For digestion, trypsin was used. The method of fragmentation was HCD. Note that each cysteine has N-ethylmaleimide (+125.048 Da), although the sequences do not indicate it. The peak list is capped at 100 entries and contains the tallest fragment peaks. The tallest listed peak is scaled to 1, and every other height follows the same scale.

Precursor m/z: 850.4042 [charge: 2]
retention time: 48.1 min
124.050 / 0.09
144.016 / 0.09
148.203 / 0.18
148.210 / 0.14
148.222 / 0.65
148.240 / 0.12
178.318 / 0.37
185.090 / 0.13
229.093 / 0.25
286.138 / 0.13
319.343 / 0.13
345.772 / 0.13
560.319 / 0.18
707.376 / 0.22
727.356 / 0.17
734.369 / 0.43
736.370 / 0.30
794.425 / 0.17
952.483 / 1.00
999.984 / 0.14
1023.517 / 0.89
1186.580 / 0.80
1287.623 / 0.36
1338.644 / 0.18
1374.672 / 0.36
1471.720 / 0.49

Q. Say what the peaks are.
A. y5 = 560.319, y6 = 707.376, y7 = 794.425, y9 = 952.483, y10 = 1023.517, y11 = 1186.580, y12 = 1287.623, y13 = 1374.672, y14 = 1471.720, y14^2+ = 736.370, b2 = 229.093, y14-H2O^2+ = 727.356, int(PS) = 185.090, int(PST) = 286.138

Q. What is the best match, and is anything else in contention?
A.
  NNPSTYATGSFGNTLR (confident, 99%)

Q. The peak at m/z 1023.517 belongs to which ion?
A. m/z 1023.517 is labelled y10, which refers to the last 10 residues (ATGSFGNTLR), charge 1+.

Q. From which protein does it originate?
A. Coatomer subunit gamma (RHTO0S_08e01706g, A0A061B0U1, Rhodotorula toruloides), residues 749 to 764; it is shared, with other genes numbering 1.